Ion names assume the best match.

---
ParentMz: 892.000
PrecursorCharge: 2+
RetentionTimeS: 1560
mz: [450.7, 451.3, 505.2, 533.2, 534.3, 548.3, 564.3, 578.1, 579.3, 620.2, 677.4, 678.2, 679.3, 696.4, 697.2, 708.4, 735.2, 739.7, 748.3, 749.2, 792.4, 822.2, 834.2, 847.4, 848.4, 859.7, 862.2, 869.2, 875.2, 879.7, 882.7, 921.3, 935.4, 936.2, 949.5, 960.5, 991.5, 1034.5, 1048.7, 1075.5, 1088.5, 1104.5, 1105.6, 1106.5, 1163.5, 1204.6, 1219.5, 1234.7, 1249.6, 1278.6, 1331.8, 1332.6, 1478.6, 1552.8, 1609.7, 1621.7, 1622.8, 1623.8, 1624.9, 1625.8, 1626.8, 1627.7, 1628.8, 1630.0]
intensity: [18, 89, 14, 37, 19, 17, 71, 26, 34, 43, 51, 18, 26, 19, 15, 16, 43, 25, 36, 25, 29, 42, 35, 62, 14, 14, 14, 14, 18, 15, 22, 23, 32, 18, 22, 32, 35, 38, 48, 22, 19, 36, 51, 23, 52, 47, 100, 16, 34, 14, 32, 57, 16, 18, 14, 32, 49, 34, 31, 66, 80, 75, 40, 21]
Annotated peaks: 451.3 -> y1 +K(+304.21); 564.3 -> y2 +L; 679.3 -> y3 +D; 792.4 -> y4 +I; 1034.5 -> y6 +IE; 1163.5 -> y7 +E; 1278.6 -> y8 +D; 505.2 -> b2 +(+304.21)-AE; 620.2 -> b3 +D; 749.2 -> b4 +E; 862.2 -> b5 +I; 991.5 -> b6 +E; 1104.5 -> b7 +I; 1219.5 -> b8 +D; 1332.6 -> b9 +L
Proposed peptides:
  (+304.21)-AEDEIEIDLK(+304.21) (0.99)
Molecular formula: C64[13C]14H131N17[15N]2O27
Monoisotopic mass: 1781.9872 Da
Intensity explained: 30%
Bonds covered: 8 of 9
Protein match: Nucleolar protein 13 (NOP13, P53883)
Species: Saccharomyces cerevisiae
Neutral mass: 1781.985 Da

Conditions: The sample is from Saccharomyces cerevisiae. Proteins were subjected to digestion with trypsin. The fragments were produced by CID. Fragment masses are of low resolution, good to about 0.5 m/z.